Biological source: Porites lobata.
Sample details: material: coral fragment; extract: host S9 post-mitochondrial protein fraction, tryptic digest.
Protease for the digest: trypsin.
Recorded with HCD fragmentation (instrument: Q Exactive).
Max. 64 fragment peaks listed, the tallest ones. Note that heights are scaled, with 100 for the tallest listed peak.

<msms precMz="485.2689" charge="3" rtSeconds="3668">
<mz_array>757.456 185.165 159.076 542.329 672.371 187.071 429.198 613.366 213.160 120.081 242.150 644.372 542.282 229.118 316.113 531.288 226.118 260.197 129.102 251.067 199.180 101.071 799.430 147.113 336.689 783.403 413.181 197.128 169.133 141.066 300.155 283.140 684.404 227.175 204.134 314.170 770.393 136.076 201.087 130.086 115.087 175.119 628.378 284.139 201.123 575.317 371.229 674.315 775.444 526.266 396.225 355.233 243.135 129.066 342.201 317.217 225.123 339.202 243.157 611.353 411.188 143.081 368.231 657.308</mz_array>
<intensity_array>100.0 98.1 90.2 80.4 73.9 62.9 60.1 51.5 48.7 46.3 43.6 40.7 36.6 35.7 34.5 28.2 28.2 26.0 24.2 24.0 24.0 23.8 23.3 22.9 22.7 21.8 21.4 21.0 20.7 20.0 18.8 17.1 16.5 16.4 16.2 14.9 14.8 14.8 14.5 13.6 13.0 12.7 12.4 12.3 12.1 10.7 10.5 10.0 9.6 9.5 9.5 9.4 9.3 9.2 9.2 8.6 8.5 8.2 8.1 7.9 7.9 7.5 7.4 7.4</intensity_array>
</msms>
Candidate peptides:
  IDAELLDAAGPQLK (confidence 0.99)
Chemical formula: C64H108N16O22
Theoretical neutral mass: 1452.7824 Da
Intensity explained: 37%
Protein's organism: Porites lobata
Residues the ladder does not order: I1-D2, P11-Q12
Ion assignments: 101.071 [Imm-Q], 129.102 [y1-H2O], 130.086 [y1-NH3], 147.113 [y1], 201.123 [a2], 226.118 [int. AGP], 229.118 [b2], 243.157 [y4^2], 260.197 [y2], 283.140 [int. GPQ], 300.155 [b3], 314.170 [int. AEL], 316.113 [int. DAE], 339.202 [int. PQL], 342.201 [int. LLD], 371.229 [y3-NH3], 396.225 [int. GPQL], 411.188 [b4-H2O], 429.198 [b4], 542.282 [b5], 542.329 [y5], 613.366 [y6], 684.404 [y7], 770.393 [b7], 799.430 [y8]